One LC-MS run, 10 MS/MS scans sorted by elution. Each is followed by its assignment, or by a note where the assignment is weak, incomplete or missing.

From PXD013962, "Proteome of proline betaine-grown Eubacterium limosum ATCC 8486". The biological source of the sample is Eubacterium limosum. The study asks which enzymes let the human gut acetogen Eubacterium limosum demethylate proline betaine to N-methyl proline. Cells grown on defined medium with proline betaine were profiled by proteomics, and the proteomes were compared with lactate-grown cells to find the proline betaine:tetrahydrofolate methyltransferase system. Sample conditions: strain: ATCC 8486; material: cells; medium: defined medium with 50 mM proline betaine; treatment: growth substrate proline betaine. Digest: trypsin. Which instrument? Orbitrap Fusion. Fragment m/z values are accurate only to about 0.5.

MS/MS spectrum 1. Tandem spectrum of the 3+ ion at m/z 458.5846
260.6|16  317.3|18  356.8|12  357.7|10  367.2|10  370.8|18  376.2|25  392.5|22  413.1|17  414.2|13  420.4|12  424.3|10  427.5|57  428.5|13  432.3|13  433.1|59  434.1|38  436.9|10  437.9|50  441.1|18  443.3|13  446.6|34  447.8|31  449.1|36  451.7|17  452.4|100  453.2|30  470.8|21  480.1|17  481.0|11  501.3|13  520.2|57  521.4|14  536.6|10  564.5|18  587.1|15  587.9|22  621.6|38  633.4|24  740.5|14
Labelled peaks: 376.2: y4; 433.1: y5 +G; 520.2: y6 +S; 633.4: y7 +L; 317.3: y7++; 451.7: y10++ +GLV; 564.5: y12++ +KP; 621.6: y13++ +N; 740.5: b7; 370.8: b7++; 427.5: b8++ +L; 470.8: b9++ +S; 521.4: y6 isotope
Peptide matches:
- MNKPGLVLSGGGSR picked at isotope +1 (prob. 99%)

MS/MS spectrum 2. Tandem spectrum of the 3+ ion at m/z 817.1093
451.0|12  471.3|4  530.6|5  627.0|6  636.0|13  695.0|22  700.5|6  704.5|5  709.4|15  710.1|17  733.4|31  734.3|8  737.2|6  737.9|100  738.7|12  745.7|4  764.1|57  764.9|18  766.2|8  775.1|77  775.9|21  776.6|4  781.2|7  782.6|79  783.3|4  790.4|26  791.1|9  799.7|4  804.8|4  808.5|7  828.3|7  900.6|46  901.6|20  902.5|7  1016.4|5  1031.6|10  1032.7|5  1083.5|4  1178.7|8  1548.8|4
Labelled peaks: 704.5: y7; 900.6: y9 +PV; 451.0: y9++; 1031.6: y10 +M; 1178.7: y11 +F; 695.0: y13++ +PI; 745.7: y14++ +T; 733.4: y21+++; 636.0: b12++; 709.4: b13++ +F; 1548.8: b14 +M; 775.1: b14++; 1016.4: b19++; 627.0: b12-H2O++; 700.5: b13-H2O++; 766.2: b14-H2O++
Peptide matches:
- IHTSHGVINTPIFMPVGTQATVK picked at isotope +1 (prob. 90%)

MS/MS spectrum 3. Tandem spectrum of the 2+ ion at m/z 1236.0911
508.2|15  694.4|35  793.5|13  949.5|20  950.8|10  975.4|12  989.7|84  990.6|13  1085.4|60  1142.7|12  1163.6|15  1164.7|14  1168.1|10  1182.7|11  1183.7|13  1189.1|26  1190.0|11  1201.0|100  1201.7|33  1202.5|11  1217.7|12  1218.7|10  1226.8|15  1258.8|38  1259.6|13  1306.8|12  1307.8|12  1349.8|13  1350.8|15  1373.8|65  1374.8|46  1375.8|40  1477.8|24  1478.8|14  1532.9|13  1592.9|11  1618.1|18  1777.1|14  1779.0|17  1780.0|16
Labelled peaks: 508.2: y5; 694.4: y7 +GE; 793.5: y8 +V; 949.5: y10 +GV; 1163.6: y12 +TL; 1349.8: y14 +GE; 1477.8: y15 +K; 1592.9: y16 +D; 1779.0: y18 +SV; 1085.4: y22++; 1142.7: y23++ +D; 1777.1: b18; 975.4: b10-H2O; 1226.8: precursor-H2O++; 1478.8: y15 isotope; 1780.0: y18 isotope
Peptide matches:
- SVDGVSFSVDKGETLGVVGESGC[Carbamidomethyl]GK picked at isotope +1 (prob. 90%)

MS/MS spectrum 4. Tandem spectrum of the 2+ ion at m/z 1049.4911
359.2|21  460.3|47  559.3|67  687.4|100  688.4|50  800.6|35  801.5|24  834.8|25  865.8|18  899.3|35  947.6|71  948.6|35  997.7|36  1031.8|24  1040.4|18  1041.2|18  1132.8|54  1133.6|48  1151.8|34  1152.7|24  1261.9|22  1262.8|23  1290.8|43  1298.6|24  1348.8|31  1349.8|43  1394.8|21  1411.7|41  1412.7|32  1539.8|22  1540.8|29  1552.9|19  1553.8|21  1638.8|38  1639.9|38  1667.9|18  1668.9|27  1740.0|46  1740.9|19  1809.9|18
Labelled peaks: 359.2: y3 +SPR; 460.3: y4 +T; 559.3: y5 +V; 687.4: y6 +Q; 800.6: y7 +I; 947.6: y8 +F; 1132.8: y10 +GQ; 1261.9: y11 +E; 1348.8: y12 +S; 1552.9: y14 +GF; 1667.9: y15 +N[Deamidated]; 834.8: y15++; 899.3: y16++ +E; 1298.6: b12; 1411.7: b13 +I; 1539.8: b14 +Q; 1638.8: b15 +V; 1740.0: b16 +T; 1809.9: b17-NH3; 1040.4: precursor-H2O++; 688.4: y6 isotope; 948.6: y8 isotope; 1133.6: y10 isotope; 1412.7: b13 isotope; 1553.8: y14 isotope; 1639.9: b15 isotope; 1740.9: b16 isotope
Peptide matches:
- TAEEN[Deamidated]GFSEGQFIQVTSPR (prob. 65%)
- TAEENGFSEGQ[Deamidated]FIQVTSPR (prob. 10%)
The site of the modification is ambiguous.

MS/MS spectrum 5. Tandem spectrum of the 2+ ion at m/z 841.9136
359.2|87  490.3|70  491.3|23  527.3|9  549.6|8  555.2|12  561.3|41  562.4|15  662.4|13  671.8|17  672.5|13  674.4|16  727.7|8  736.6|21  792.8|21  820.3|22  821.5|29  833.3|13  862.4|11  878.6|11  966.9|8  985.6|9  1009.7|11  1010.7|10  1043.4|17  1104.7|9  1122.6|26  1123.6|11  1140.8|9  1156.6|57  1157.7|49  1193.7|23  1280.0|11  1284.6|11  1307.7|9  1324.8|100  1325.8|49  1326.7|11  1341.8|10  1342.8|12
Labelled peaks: 359.2: y3 +PSR; 490.3: y4 +M; 561.3: y5 +A; 674.4: y6 +I; 821.5: y7 +F; 1156.6: y10 +N[Deamidated]GY; 1284.6: y11 +Q; 1341.8: y12 +G; 527.3: b5; 862.4: b8 +N[Deamidated]GY; 1122.6: b10 +FI; 1193.7: b11 +A; 1324.8: b12 +M; 662.4: y12-H2O++; 1104.7: b10-H2O; 1307.7: b12-NH3; 491.3: y4 isotope; 562.4: y5 isotope; 1123.6: b10 isotope; 1157.7: y10 isotope; 1325.8: b12 isotope
Peptide matches:
- VIEGQN[Deamidated]GYFIAMPSR (prob. 90%)

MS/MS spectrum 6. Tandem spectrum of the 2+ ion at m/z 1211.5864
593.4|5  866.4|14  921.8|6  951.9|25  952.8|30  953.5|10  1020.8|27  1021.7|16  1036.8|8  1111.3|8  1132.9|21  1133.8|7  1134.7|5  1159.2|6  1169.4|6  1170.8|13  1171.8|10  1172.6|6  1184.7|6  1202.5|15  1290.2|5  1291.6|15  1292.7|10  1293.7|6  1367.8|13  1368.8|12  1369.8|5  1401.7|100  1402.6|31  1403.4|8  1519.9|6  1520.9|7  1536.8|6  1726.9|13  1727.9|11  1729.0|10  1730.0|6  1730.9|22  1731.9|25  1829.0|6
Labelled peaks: 593.4: y5; 1730.9: y15; 866.4: y15++; 1536.8: b14; 1829.0: b16 +YE; 1020.8: y18-H2O++; 1111.3: y19++ or b10-NH3; 1731.9: y15 isotope
Peptide matches:
- EAYVVEPNPETHAVYEGIFEK picked at isotope +1 (prob. 85%)

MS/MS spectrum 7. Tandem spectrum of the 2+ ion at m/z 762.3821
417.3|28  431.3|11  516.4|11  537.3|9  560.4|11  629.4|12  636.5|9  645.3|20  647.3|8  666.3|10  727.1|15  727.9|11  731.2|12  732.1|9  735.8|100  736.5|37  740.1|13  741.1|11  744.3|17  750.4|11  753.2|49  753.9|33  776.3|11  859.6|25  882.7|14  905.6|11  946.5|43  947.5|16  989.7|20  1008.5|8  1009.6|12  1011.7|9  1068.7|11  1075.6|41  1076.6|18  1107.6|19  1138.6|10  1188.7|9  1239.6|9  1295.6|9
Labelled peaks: 417.3: y3 +IER; 516.4: y4 +V; 629.4: y5 +L; 859.6: y7 +N[Deamidated]D; 946.5: y8 +S; 1075.6: y9 +E; 1188.7: y10 +I; 645.3: y11++ +T; 1008.5: b9; 1107.6: b10 +V; 636.5: y11-H2O++; 431.3: b4-H2O; 560.4: b5-H2O; 647.3: b6-H2O; 753.2: precursor-H2O++; 947.5: y8 isotope; 1076.6: y9 isotope
Peptide matches:
- SFTIESN[Deamidated]DLVIER (prob. 99%)

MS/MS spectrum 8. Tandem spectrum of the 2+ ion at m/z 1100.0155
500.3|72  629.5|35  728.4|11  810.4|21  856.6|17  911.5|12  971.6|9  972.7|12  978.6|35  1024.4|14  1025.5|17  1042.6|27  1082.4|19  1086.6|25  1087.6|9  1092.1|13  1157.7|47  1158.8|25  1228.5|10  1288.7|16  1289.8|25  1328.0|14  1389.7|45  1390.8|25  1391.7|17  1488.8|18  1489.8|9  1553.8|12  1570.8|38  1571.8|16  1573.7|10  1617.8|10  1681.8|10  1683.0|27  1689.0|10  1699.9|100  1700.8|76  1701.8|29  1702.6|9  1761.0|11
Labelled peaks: 500.3: y4; 629.5: y5 +E; 728.4: y6 +V; 856.6: y7 +Q; 971.6: y8 +D; 1086.6: y9 +D; 1157.7: y10 +A; 1288.7: y11 +M; 1389.7: y12 +T; 1488.8: y13 +V; 1617.8: y14 +E; 1689.0: y15 +A; 978.6: y18++ +PVA; 810.4: b9; 911.5: b10 +T; 1042.6: b11 +M; 1228.5: b13 +AD; 1570.8: b16 +DQV; 1699.9: b17 +E; 1025.5: b11-NH3; 1553.8: b16-NH3; 1681.8: b17-H2O; 1087.6: y9 isotope; 1158.8: y10 isotope; 1390.8: y12 isotope; 1489.8: y13 isotope; 1571.8: b16 isotope; 1700.8: b17 isotope
Peptide matches:
- N[Deamidated]GAPVAAEVTMADDQVEPDLR (prob. 90%)

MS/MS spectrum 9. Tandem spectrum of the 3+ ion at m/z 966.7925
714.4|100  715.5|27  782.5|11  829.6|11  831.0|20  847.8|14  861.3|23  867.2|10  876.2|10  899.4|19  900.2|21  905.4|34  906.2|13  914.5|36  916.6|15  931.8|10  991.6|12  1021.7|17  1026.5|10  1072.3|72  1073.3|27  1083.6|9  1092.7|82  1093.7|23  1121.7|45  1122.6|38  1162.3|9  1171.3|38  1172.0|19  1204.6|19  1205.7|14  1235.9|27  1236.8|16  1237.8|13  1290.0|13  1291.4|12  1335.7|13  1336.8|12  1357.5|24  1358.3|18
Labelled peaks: 714.4: y6; 829.6: y7 +D; 916.6: y8 +S; 1204.6: y11 +GC[Carbamidomethyl]A; 1335.7: y12 +M; 831.0: y15++ +STH; 1021.7: y18++ +LMH; 1072.3: y19++ +T; 1121.7: y20++ +V; 1171.3: y21++ +V; 1235.9: y22++ +E; 1357.5: y24++ +DQ; 905.4: y24+++; 847.8: b15++; 876.2: b16++ +G; 991.6: b18++ +C[Carbamidomethyl]A; 1092.7: b20++ +SD; 867.2: b16-H2O++ or y23+++; 1083.6: b10-NH3 or b20-H2O++; 715.5: y6 isotope; 1336.8: y12 isotope
Peptide matches:
- AIDQEVVTLMHSTHMGC[Carbamidomethyl]ASDPESILR picked at isotope +1 (prob. 99%)

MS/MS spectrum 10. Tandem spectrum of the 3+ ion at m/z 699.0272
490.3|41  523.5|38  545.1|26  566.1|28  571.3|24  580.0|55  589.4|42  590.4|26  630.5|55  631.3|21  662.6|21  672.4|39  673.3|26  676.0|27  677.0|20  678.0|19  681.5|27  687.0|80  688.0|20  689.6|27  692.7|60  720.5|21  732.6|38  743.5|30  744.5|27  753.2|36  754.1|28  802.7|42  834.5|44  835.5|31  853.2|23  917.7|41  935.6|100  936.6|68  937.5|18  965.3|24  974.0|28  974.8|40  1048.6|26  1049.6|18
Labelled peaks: 490.3: y4; 589.4: y5 +V; 720.5: y6 +M; 834.5: y7 +N; 935.6: y8 +T; 1048.6: y9 +L; 676.0: y12++ +GNM; 732.6: y13++ +I; 743.5: b7; 523.5: b10++ +GNM; 580.0: b11++ +L; 630.5: b12++ +T; 753.2: b14++ +NM; 802.7: b15++ +V; 853.2: b16++ +T; 917.7: b17++ +E; 974.0: b18++ +L; 692.7: precursor-H2O+++; 936.6: y8 isotope; 1049.6: y9 isotope
Peptide matches:
- SKDLGEIGNMLTNMVTELK picked at isotope +2 (prob. 99%)